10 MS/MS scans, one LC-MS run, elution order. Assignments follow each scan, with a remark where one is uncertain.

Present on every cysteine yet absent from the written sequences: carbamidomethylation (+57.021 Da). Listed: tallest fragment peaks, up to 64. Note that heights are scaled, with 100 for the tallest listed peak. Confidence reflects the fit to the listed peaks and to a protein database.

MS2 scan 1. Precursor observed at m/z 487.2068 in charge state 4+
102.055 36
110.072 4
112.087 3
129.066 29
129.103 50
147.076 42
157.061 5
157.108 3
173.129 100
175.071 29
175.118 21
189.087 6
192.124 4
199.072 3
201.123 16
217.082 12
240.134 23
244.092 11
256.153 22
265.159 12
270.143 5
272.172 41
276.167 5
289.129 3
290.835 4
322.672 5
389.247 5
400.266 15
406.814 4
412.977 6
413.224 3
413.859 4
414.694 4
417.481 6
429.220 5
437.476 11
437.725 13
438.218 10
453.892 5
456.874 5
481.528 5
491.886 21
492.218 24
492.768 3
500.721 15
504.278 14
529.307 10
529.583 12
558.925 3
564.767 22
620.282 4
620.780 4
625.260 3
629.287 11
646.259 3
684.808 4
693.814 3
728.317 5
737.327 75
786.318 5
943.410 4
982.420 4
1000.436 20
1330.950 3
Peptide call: SSSISEEKGDS(ph)DDEKPR
ID confidence: 0.99
Mods: phosphorylation on S11
Protein: Apoptotic chromatin condensation inducer in the nucleus (ACIN1, Q9UKV3)
Peak assignments: imm E 102.055; imm R-NH3 112.087; a2 147.076; b2-H2O 157.061; y1-H2O 157.108; internal SI-CO 173.129; b2 175.071; y1 175.118; internal SE-CO 189.087; y3-NH3++ 192.124; internal SE-H2O 199.072; internal SI 201.123; internal SE 217.082; b3-H2O 244.092; y4-H2O++ 256.153; y4++ 265.159; y2 272.172; y5++ 322.672; y3 400.266; y7-H3PO4++ 414.694; y9-H3PO4++ 500.721; y4 529.307; y10-H3PO4++ 564.767; y11-H3PO4++ 629.287; y12-H3PO4++ 693.814; y13-H3PO4++ 737.327; y13++ 786.318; y8-H3PO4 943.410; y9-H3PO4 1000.436

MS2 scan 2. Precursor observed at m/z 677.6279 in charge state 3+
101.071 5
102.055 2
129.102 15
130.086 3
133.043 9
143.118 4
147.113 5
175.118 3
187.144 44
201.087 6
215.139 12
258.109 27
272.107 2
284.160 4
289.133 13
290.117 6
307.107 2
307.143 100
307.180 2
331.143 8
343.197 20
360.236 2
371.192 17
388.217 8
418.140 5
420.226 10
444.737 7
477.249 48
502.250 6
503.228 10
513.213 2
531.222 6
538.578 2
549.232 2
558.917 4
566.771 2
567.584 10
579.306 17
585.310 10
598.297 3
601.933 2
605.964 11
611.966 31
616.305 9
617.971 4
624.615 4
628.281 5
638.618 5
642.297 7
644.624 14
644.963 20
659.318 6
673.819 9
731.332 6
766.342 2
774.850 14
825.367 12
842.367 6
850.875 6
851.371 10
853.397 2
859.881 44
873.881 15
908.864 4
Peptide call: TLS(ph)TSDDVEDRENEKGR
ID confidence: 0.95
Mods: phosphorylation on S3
Protein: Exocyst complex component 4 (EXOC4, Q96A65)
Peak assignments: imm E 102.055; y1 175.118; a2 187.144; b2 215.139; b3-H3PO4 284.160; y3 360.236; y7++ 444.737; y8++ 502.250; y9++ 566.771; y5-H2O 585.310; y10++ 616.305; parent-H3PO4+++ 644.963; y11++ 673.819; y12++ 731.332; y13-NH3++ 766.342; y13++ 774.850; y14++ 825.367; y15-H3PO4++ 859.881; y15++ 908.864

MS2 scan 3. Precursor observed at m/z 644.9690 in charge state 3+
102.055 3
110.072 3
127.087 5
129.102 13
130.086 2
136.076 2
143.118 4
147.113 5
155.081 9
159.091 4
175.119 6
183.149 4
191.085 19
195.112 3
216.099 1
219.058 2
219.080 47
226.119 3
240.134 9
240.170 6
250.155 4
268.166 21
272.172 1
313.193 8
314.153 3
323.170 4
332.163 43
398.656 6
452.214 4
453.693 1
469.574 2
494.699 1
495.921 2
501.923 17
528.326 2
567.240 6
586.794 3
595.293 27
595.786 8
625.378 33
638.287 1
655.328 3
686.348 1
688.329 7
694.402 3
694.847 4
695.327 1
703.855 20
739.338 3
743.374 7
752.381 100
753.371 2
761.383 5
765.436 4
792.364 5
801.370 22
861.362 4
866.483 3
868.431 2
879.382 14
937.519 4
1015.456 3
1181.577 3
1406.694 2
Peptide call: M(ox)ALPPQEDATAS(ph)PPRQK
ID confidence: 0.99
Mods: oxidation on M1 and phosphorylation on S12
Protein: Serine/arginine repetitive matrix protein 2 (SRRM2, Q9UQ35)
Peak assignments: imm E 102.055; y1-H2O 129.102; y1-NH3 130.086; y1 147.113; b2-CH4SO 155.081; a2 191.085; internal PP 195.112; b2 219.080; internal PQ 226.119; b3-CH4SO 268.166; y5++ 313.193; b3-H2O 314.153; internal PPQ 323.170; b3 332.163; internal PPQE 452.214; y4 528.326; internal PPQED 567.240; y5 625.378; y12-H3PO4++ 655.328; y6-H3PO4 694.402; y13-H3PO4++ 703.855; y14-H3PO4++ 752.381; y7-H3PO4 765.436; y14++ 801.370; y8-H3PO4 866.483; y9-H3PO4 937.519; y13-H3PO4 1406.694

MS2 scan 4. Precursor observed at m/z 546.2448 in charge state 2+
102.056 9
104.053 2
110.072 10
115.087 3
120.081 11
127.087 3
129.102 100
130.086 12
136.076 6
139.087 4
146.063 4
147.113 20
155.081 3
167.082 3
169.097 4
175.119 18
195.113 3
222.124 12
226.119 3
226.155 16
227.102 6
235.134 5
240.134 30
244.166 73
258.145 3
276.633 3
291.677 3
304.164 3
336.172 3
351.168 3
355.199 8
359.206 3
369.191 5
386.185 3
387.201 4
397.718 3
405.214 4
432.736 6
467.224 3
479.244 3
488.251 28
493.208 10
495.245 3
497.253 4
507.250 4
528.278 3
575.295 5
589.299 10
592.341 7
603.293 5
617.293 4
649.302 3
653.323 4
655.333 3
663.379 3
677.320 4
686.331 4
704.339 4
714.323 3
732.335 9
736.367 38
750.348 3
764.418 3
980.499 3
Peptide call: EKFS(ph)FEPK
ID confidence: 0.99
Mods: phosphorylation on S4
Protein: Ribosomal protein S6 kinase beta-1 (RPS6KB1, P23443)
Peak assignments: a1 102.056; imm F 120.081; y1-H2O 129.102; y1-NH3 130.086; y1 147.113; y2-H2O 226.155; internal EP 227.102; b2-H2O 240.134; y2 244.166; b2 258.145; y3-H2O 355.199; b3-H2O 387.201; b3 405.214; y7-H3PO4++ 432.736; parent-H3PO4++ 497.253; y5-H3PO4 589.299; y6-H3PO4 736.367; b6-H3PO4 750.348

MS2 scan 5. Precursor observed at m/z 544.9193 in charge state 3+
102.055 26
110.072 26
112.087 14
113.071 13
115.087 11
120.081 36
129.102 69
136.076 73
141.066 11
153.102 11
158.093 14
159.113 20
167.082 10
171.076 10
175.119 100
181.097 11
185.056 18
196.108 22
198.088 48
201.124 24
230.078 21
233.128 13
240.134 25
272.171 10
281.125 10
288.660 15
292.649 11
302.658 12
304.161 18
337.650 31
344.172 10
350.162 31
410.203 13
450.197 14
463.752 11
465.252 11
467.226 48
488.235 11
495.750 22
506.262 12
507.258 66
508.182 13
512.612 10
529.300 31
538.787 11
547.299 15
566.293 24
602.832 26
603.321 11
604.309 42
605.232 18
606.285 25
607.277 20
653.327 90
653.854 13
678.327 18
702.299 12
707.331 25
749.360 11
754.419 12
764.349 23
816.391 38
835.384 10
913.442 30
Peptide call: ESKT(ph)PPPYSVYER
ID confidence: 0.50
Runners-up: ES(ph)KTPPPYSVYER (0.40)
The doubt is over which residue is modified.
Protein: Dedicator of cytokinesis protein 4 (DOCK4, Q8N1I0)
Peak assignments, taking the likeliest candidate: a1 102.055; imm R-NH3 112.087; imm Y 136.076; y1-NH3 158.093; y1 175.119; y2 304.161; y3-NH3 450.197; y3 467.226; b4-H2O 508.182; y4 566.293; b5-H2O 605.232; y5 653.327; y6 816.391; y7 913.442

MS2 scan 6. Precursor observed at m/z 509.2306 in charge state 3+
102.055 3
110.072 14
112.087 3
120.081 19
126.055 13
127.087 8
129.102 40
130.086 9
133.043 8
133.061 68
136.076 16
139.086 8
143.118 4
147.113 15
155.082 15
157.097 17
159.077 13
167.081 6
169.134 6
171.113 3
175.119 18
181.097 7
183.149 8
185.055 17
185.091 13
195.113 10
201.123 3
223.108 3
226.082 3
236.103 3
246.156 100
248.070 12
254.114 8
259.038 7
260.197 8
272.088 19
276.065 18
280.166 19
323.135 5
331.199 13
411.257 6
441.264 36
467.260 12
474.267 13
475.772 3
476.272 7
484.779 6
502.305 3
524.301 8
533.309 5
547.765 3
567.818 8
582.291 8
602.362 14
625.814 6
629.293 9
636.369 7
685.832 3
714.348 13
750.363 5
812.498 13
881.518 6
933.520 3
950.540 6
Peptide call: DCSPSS(ph)PLKLDAR
ID confidence: 0.98
Mods: phosphorylation on S6
Protein: DmX-like protein 1 (DMXL1, Q9Y485)
Peak assignments: imm R-NH3 112.087; imm C(cam) 133.043; y1 175.119; y3++ 181.097; y2 246.156; a2 248.070; b2 276.065; y8-H3PO4++ 441.264; y4 474.267; y9-H3PO4++ 484.779; y10-H3PO4++ 533.309; y10++ 582.291; y5 602.362; y11++ 625.814; y7 812.498; y8-H3PO4 881.518

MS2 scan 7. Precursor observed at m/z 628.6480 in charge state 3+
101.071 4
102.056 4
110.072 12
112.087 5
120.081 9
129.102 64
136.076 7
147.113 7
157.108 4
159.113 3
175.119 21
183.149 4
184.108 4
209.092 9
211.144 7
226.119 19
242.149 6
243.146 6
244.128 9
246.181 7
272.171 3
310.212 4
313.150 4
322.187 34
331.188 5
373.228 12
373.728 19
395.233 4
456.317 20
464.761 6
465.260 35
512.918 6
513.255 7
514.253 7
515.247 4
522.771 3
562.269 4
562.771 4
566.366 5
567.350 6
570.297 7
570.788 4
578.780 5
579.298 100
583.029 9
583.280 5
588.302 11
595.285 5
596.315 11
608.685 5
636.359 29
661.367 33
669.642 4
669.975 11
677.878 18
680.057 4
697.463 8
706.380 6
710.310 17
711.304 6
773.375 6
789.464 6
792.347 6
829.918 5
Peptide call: DKSTT(ph)PGGTGIKPFLER
ID confidence: 0.85
Mods: phosphorylation on T5
Protein: Anillin (ANLN, Q9NQW6)
Peak assignments: imm E 102.056; imm R-NH3 112.087; imm F 120.081; y1-H2O 157.108; y1 175.119; b2-H2O 226.119; b2 244.128; b3-H2O 313.150; y5-H2O++ 322.187; y5++ 331.188; y6++ 395.233; b5-H3PO4 515.247; y12++ 636.359; y5 661.367; y13-H3PO4++ 677.878; y6 789.464

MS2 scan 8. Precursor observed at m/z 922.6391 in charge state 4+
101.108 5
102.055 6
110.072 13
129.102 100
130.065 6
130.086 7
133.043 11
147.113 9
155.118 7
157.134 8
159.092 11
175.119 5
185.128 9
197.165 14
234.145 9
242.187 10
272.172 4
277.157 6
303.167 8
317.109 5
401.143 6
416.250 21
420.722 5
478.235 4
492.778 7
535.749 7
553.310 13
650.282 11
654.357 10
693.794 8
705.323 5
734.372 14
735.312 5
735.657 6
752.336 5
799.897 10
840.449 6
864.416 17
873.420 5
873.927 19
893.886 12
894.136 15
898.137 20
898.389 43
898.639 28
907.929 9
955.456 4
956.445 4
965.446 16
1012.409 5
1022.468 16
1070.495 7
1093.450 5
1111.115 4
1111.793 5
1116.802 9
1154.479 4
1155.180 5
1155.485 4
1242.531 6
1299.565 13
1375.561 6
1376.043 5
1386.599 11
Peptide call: KIALESEGRPEEQMESDNCSGGDDDWTHLS(ph)SK
ID confidence: 0.90
Runners-up: KIALESEGRPEEQMESDNCSGGDDDWTHLSS(ph)K (0.05)
The doubt is over which residue is modified.
Mods: phosphorylation on S30
Protein: Sequestosome-1 (SQSTM1, Q13501)
Peak assignments, taking the likeliest candidate: a1 101.108; imm E 102.055; imm H 110.072; y1-H2O 129.102; y1-NH3 130.086; imm C(cam) 133.043; y1 147.113; internal IA-CO 157.134; imm W 159.092; internal IA 185.128; y2 234.145; b2 242.187; y5-H3PO4++ 277.157; y3-H3PO4 303.167; internal SDN 317.109; y3 401.143; y4-H3PO4 416.250; y7-H3PO4++ 420.722; y8-H3PO4++ 478.235; b9++ 492.778; y9-H3PO4++ 535.749; y5-H3PO4 553.310; y12-H3PO4++ 650.282; y6-H3PO4 654.357; y13-H3PO4++ 693.794; b13++ 734.372; y6 752.336; b14++ 799.897; b15++ 864.416; parent-H3PO4++++ 898.137; parent-H3PO4++++ isotope 898.389; parent-H3PO4++++ 2nd isotope 898.639; b16++ 907.929; y8-H3PO4 955.456; b17-H2O++ 956.445; b17++ 965.446; b18++ 1022.468; y9-H3PO4 1070.495; y11-H3PO4 1242.531; y12-H3PO4 1299.565; b25++ 1375.561; y13-H3PO4 1386.599

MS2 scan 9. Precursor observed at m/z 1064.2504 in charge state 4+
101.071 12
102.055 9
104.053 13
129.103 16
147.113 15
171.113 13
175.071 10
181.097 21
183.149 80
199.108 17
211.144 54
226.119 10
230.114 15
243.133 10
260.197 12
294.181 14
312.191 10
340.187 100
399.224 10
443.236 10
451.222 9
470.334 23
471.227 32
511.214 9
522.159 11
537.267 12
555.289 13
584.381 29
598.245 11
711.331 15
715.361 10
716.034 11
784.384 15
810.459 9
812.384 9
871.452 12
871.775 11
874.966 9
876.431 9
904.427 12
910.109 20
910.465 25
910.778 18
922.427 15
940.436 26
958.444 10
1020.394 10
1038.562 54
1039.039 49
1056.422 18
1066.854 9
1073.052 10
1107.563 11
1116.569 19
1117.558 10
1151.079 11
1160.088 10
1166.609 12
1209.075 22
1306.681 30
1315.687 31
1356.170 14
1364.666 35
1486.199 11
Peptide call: SSS(ph)PTSSLTQPIEMPTLSSS(ph)PTEERPTVGPGQQDNPLLK
ID confidence: 0.60
Runners-up: SSSPTSS(ph)LTQPIEMPTLSSS(ph)PTEERPTVGPGQQDNPLLK (0.05); SSSPTS(ph)SLTQPIEMPTLSSS(ph)PTEERPTVGPGQQDNPLLK (0.05); SSSPT(ph)SSLTQPIEMPTLSSS(ph)PTEERPTVGPGQQDNPLLK (0.05)
The doubt is over which residue is modified.
Peak assignments, taking the likeliest candidate: imm Q 101.071; imm E 102.055; imm M 104.053; y1-H2O 129.103; y1 147.113; b2 175.071; y2 260.197; internal PTL-H2O 294.181; internal PTL 312.191; internal PIE 340.187; internal PTLS 399.224; internal MPTL 443.236; y4 470.334; internal PIEM 471.227; b5-H2O 522.159; y5 584.381; y15++ 810.459; y16++ 874.966; y25+++ 910.109; b10-H3PO4 958.444; b10 1056.422; y29+++ 1066.854; y20-H3PO4++ 1073.052; y21-H3PO4++ 1116.569; y22-H3PO4++ 1160.088; y11 1166.609; y22++ 1209.075; y25-H3PO4++ 1315.687; y25-NH3++ 1356.170; y25++ 1364.666; y27-NH3++ 1486.199

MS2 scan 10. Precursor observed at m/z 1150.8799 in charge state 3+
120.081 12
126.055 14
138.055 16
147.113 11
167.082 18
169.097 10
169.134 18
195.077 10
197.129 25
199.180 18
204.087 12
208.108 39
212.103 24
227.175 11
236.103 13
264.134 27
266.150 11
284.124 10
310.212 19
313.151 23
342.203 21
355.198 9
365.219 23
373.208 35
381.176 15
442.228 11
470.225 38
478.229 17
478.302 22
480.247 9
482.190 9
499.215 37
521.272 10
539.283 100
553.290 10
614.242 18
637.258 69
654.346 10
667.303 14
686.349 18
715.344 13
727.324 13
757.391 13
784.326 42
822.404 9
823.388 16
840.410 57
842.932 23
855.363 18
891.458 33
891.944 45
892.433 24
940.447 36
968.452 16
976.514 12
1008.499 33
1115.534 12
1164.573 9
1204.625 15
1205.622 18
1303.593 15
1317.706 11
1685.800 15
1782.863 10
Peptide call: ILDPNTGEPAPVLSS(ph)PPPADVSTFLAFPS(ph)PEK
ID confidence: 0.85
Runners-up: ILDPNTGEPAPVLS(ph)SPPPADVSTFLAFPS(ph)PEK (0.15)
The doubt is over which residue is modified.
Mods: phosphorylation on S15 and phosphorylation on S29
Protein: Ran GTPase-activating protein 1 (RANGAP1, P46060)
Peak assignments, taking the likeliest candidate: imm F 120.081; y1 147.113; internal PA 169.097; internal PV-CO 169.134; internal PV 197.129; a2 199.180; internal PN 212.103; b2 227.175; internal PAP 266.150; internal GEP 284.124; internal PVL 310.212; internal PNT 313.151; b3 342.203; y3-H2O 355.198; internal PAPV 365.219; y3 373.208; internal PPAD 381.176; y4-H3PO4 442.228; internal PADVS 470.225; internal PPPAD 478.229; internal PAPVL 478.302; internal PPADV 480.247; internal PNTGE 499.215; y5-H3PO4 539.283; b5 553.290; y5 637.258; b6 654.346; y6-H3PO4 686.349; y7-H3PO4 757.391; y6 784.326; b8-H2O 822.404; b8-NH3 823.388; b8 840.410; y16-H3PO4++ 842.932; y7 855.363; y17-H3PO4++ 891.458; y17++ 940.447; y8 968.452; b10 1008.499; b12 1204.625; y11-H3PO4 1205.622; y11 1303.593; b13 1317.706; y15 1685.800

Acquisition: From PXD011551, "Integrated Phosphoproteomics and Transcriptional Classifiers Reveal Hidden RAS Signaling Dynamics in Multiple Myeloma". This one is from Homo sapiens. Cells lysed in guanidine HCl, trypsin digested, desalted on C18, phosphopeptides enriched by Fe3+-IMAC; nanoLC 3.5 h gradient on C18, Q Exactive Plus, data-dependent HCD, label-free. Sample conditions: health: multiple myeloma; strain: MM.1S; extract: phosphopeptide enrichment (Fe3+-IMAC). The enzyme used for digestion was trypsin. The fragmentation method was HCD, and the measurements were made on Q Exactive Plus.